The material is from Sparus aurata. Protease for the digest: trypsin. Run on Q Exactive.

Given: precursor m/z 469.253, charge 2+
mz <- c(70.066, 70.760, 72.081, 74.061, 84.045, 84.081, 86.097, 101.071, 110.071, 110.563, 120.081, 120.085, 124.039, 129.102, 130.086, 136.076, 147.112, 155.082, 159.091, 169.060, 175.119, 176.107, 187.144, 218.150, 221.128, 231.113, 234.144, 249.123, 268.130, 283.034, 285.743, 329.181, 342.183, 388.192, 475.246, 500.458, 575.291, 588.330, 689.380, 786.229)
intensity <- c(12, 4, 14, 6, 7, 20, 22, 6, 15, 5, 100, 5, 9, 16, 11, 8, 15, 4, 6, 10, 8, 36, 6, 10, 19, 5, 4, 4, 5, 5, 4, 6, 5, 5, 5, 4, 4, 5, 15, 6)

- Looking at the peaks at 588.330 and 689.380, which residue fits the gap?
  The step is 101.050; threonine (T) has residue mass 101.048 and matches it.

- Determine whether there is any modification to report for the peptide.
  No modification to report.

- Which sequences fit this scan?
  FTTLQEAK
ID confidence: near certain, 99%

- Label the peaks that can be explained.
  120.081 = Imm-F; 86.097 = Imm-L/I; 84.081 = Imm-K-NH3; 221.128 = a(2); 129.102 = y(1)-H2O; 147.112 = y(1); 689.380 = y(6); 130.086 = y(1)-NH3; 218.150 = y(2); 84.045 = Imm-E-H2O; 74.061 = Imm-T; 329.181 = y(3)-H2O; 101.071 = Imm-Q; 588.330 = y(5); 231.113 = b(2)-H2O; 475.246 = y(4); 249.123 = b(2)

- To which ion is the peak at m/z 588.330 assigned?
  The peak at m/z 588.330 belongs to y(5), i.e. the last 5 residues (LQEAK), charge 1+.